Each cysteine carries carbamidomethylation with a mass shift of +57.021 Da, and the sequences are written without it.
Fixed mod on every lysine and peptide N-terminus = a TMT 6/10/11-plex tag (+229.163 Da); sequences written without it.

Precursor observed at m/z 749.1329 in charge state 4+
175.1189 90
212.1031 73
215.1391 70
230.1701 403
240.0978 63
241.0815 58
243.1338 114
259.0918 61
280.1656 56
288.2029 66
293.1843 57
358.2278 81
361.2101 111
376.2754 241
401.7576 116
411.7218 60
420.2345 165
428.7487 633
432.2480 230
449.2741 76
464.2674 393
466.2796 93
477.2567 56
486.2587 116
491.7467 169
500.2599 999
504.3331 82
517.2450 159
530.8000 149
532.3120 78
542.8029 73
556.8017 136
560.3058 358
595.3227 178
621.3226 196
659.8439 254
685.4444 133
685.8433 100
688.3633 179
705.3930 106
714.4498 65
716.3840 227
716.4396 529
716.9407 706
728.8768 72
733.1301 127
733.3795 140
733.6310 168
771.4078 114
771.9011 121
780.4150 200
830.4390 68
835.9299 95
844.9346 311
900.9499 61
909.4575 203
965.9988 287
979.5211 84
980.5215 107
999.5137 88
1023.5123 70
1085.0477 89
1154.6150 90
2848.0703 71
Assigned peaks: 376.2754 [y1], 504.3331 [y2], 401.7576 [y5++], 466.2796 [y6++], 530.8000 [y7++], 595.3227 [y8++], 659.8439 [y9++], 716.3840 [y10++], 780.4150 [y11++], 844.9346 [y12++], 909.4575 [y13++], 965.9988 [y14++], 1023.5123 [y15++], 361.2101 [b1], 432.2480 [b2], 560.3058 [b3], 688.3633 [b4], 714.4498 [y4-NH3], 771.4078 [y11-H2O++], 771.9011 [y11-NH3++], 835.9299 [y12-H2O++], 900.9499 [y13-NH3++], 999.5137 [b7-CH4SO], 532.3120 [a3], 733.1301 [parent-CH4SO++++], 517.2450 [int QQM[Oxidation]L], 230.1701 [whole tag], 733.3795 [parent-CH4SO++++ iso1], 733.6310 [parent-CH4SO++++ iso2]
Best candidate: MAQQM[Oxidation]LDLEEQLEEEEAARQK (prob. 0.99)
Formula: C119[13C]8H211N31[15N]2O45S2; Mass error: +4.6 ppm; Explained intensity: 45%; Bond coverage: 17 of 20; Protein match: Myosin-11 (MYH11, P35749); Residues: 948-968; Organism: Homo sapiens; Order taken from the database: M5-L6, A17-R19

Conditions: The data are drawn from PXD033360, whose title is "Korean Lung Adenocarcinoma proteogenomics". Organism: Homo sapiens. The sample: material: lung tissue; clinical group: never-smoker lung adenocarcinoma without EGFR or ALK alteration; extract: tryptic peptides, high-pH reversed-phase fraction, global proteome; fraction: 10. Protease used: trypsin. Spectra were acquired by HCD fragmentation; the instrument was Q Exactive.